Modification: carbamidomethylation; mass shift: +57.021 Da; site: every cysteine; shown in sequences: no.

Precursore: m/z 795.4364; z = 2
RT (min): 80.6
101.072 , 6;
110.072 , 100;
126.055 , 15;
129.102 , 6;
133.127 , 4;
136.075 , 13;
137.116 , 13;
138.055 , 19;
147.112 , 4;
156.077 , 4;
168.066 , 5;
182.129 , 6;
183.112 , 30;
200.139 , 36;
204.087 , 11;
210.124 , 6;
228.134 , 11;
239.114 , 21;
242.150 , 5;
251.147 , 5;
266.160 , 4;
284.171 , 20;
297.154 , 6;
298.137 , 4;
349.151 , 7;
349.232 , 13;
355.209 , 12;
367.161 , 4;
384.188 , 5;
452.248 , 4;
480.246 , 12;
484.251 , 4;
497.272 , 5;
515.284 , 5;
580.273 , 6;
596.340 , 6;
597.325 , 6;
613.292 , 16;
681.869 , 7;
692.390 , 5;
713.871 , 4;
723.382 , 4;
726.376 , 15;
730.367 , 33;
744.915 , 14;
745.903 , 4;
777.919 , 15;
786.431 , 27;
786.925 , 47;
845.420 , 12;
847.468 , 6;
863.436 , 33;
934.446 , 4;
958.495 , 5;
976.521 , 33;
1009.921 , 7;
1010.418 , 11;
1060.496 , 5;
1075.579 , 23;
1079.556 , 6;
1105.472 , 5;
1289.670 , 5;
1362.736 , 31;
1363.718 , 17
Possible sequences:
  QVSSLVLHIEEAHK (high, 99%)
Modified residues: none; Precursor mass error: +0.6 ppm; Measured neutral mass: 1588.858 Da
Peak labels:
a1	101.072
imm H	110.072
y1-H2O	129.102
y1	147.112
a2	200.139
b2-H2O	210.124
b2	228.134
y2-H2O	266.160
y2	284.171
b3-H2O	297.154
b3-NH3	298.137
y3	355.209
b4-H2O	384.188
y8-NH3²⁺	480.246
y4	484.251
b5-H2O	497.272
b5	515.284
b6-H2O	596.340
b6-NH3	597.325
y5	613.292
y12²⁺	681.869
b13-NH3²⁺	713.871
y6	726.376
prec-H2O²⁺	786.431
prec-NH3²⁺	786.925
y7-H2O	845.420
b8-NH3	847.468
y7	863.436
y8	976.521
y9	1075.579
b12-NH3	1289.670
y12	1362.736

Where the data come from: Material from Homo sapiens was analysed. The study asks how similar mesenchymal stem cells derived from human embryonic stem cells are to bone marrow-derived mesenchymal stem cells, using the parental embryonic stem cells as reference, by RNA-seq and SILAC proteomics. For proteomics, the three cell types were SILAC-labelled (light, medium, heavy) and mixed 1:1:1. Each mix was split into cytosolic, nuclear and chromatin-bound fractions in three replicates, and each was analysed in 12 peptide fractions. The sample: material: cultured cells; method: SILAC triplex (light, medium, heavy), Q Exactive HCD DDA; mixed cell types: embryonic stem cells, embryonic stem cell-derived MSC, bone marrow-derived MSC; extract: cytosolic protein fraction; fraction: 7. Proteins were digested with trypsin. Fragmentation mode: HCD.